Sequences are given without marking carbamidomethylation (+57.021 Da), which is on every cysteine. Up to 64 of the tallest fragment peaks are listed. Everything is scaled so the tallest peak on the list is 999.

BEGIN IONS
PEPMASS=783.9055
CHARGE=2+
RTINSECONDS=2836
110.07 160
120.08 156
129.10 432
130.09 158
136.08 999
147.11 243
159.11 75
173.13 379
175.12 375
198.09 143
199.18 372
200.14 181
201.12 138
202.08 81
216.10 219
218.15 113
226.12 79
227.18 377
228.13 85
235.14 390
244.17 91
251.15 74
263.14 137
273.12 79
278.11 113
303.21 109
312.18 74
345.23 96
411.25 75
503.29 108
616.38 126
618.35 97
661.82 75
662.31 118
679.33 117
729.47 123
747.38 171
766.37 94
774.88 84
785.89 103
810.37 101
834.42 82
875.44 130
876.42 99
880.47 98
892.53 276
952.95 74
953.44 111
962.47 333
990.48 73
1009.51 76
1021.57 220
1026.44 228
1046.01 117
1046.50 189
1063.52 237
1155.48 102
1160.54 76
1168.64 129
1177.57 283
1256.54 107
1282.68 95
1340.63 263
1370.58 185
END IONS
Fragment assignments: 136.08 (Y immonium), 227.18 (b2), 175.12 (y1), 199.18 (a2), 962.47 (y8), 1177.57 (y10), 1340.63 (y11), 1063.52 (y9), 1046.50 (y9-NH3), 747.38 (y6), 875.44 (y7), 662.31 (y11-NH3²⁺), 618.35 (y5), 345.23 (y3), 1160.54 (y10-NH3)
Putative peptide: ILYNTSQECLAVR
Estimated probability: 99%
PTMs: only the fixed ones; Elemental formula: C67H111N19O22S; Theoretical neutral mass: 1565.7872 Da; Error: +5.9 ppm; Matched intensity: 38%

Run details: Organisms in this study: Homo sapiens and Mus musculus. The study maps the composition of the excitatory synapse by proteomics of postsynaptic density (PSD) preparations from human iPSC-derived induced neurons and third-trimester fetal human cortex. It also maps the interactors of the neurodevelopmental disorder proteins CUL3 and DDX3X by immunoprecipitation from adult mouse cortex, with IgG as control. PSD fractionation (sucrose/Triton/deoxycholate) or antibody immunoprecipitation from cortex lysate; SDS-PAGE, gel slices trypsin-digested, peptides extracted, stage-tip desalting; nanoLC (EASY-nLC1200) on Q Exactive Plus Orbitrap. Experimental condition: strain: hiPSC-derived induced neurons; material: induced neurons; time: 3 weeks; extract: postsynaptic density fraction. Peptides were produced with trypsin as the protease. The fragmentation method was HCD.